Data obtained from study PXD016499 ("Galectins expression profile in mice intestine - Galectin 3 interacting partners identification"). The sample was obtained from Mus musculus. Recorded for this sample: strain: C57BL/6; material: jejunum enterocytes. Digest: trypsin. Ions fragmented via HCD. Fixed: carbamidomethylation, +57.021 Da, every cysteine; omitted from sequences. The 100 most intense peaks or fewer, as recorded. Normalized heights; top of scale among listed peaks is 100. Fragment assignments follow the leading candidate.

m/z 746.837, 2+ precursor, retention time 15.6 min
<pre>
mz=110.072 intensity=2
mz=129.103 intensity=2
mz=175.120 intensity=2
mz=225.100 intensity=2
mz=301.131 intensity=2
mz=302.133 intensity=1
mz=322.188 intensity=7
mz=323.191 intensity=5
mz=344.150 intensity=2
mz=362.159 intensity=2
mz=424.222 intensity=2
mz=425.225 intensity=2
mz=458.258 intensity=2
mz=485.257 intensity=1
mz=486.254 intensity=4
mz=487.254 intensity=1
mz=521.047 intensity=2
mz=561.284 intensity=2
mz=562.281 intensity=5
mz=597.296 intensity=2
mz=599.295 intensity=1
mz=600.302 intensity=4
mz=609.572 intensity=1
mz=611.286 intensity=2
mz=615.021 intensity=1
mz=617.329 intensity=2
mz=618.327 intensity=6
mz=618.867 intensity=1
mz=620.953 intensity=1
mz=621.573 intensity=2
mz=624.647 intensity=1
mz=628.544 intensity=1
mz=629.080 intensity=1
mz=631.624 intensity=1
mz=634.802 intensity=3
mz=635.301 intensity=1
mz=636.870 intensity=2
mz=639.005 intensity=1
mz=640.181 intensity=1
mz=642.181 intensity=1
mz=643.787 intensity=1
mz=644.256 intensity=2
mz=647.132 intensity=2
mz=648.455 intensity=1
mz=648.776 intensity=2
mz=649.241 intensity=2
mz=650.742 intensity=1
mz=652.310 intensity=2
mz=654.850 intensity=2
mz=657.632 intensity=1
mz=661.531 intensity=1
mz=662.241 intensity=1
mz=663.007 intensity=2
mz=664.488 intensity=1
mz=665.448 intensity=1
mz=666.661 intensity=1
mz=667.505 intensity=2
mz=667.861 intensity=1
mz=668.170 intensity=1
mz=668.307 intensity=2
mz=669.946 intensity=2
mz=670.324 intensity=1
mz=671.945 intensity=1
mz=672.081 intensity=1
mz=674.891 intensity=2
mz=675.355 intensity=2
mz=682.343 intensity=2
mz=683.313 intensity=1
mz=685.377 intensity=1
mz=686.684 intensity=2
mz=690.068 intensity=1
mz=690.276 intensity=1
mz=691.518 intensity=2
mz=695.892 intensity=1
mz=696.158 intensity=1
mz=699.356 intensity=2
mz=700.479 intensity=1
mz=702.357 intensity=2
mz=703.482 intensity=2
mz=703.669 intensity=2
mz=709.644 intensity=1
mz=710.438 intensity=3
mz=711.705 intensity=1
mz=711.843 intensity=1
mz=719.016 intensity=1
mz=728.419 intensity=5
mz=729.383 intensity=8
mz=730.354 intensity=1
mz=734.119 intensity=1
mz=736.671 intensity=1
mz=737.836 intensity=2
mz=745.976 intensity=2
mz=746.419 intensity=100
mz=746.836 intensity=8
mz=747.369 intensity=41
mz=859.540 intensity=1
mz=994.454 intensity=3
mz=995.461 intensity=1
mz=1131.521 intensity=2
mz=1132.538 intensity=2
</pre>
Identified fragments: 675.36 y6, 994.45 y9, 1131.52 y10, 634.80 y11 2+, 225.10 b2, 362.16 b3, 129.10 y1-H2O, 344.15 b3-H2O, 737.84 prec-H2O 2+, 110.07 imm. H, 635.30 y11 2+ isotope, 995.46 y9 isotope
Leading candidate: SHHHGFDADRDAK 0.90
Modifications: none; Molecular formula: C62H89N23O21; Monoisotopic mass: 1491.6603 Da; Share of listed intensity explained: 7%; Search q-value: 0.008; Protein match: Annexin A13 (Anxa13, Q99JG3); Residues the ladder does not order: S1-H2, G5-D7, A8-K13